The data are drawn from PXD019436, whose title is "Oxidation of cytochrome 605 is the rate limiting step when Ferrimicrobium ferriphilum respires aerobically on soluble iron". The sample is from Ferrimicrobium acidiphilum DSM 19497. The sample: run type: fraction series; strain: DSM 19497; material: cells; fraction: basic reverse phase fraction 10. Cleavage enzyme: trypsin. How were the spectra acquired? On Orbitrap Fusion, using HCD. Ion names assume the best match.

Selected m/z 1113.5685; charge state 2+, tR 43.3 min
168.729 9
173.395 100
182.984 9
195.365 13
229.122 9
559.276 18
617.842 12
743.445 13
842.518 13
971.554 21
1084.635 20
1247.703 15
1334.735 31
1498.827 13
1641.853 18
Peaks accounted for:
743.445,y6
842.518,y7 +V
971.554,y8 +E
1084.635,y9 +L
1247.703,y10 +Y
1334.735,y11 +S
1641.853,y14 +GSY
Possible sequences:
1) AVIDADGSYSYLEVQDLVLR, 0.90
Calculated monoisotopic mass: 2225.1216 Da | Error: +0.4 ppm | Share of listed intensity explained: 42% | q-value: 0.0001 | Protein: Benzoate--CoA ligase (bclA, A0A0D8FXU4) | Taxon: Ferrimicrobium acidiphilum | Precursor neutral mass: 2225.122 Da | Residues whose order the peaks leave open: A1-D6, G7-Y9, Q15-R20